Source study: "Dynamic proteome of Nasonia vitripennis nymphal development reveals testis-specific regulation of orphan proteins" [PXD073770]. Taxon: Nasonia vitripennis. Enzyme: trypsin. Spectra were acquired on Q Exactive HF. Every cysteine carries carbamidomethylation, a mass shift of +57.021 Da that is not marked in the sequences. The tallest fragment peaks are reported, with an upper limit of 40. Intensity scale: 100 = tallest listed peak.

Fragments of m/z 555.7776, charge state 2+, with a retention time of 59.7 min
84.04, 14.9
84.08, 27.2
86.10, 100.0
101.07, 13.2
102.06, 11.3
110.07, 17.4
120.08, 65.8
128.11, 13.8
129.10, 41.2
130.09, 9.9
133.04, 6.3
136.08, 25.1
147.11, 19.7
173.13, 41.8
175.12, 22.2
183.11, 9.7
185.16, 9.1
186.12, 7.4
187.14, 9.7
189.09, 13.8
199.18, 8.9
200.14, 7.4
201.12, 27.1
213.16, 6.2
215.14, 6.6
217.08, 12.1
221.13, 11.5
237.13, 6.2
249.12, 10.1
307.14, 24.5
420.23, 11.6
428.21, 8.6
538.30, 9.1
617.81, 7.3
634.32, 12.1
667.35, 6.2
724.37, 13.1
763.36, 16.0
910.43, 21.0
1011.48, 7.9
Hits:
1) VTFEDVICK: 0.99
Mods: only the fixed ones
Molecular formula: C49H79N11O16S
Monoisotopic mass: 1109.5427 Da
Precursor error: -1.8 ppm
Matched intensity: 71%
Bonds covered: 7 of 8
Source protein: RNA helicase aquarius (100116368, A0A7M7ITH5)
Position in protein: 749-757
Species: Nasonia vitripennis
Precursor neutral mass: 1109.541 Da
Stretches of unproven order: D5-V6
Fragment assignments: 84.04 is immonium E-18, 84.08 is immonium K-17, 86.10 is immonium L/I, 102.06 is immonium E, 120.08 is immonium F, 129.10 is y1-18, 130.09 is y1-17, 133.04 is immonium C(cam), 147.11 is y1, 173.13 is a2, 183.11 is b2-18, 185.16 is int. VI-28, 201.12 is b2, 213.16 is int. VI, 221.13 is int. TF-28, 249.12 is int. TF, 307.14 is y2, 420.23 is y3, 634.32 is y5, 763.36 is y6, 910.43 is y7, 1011.48 is y8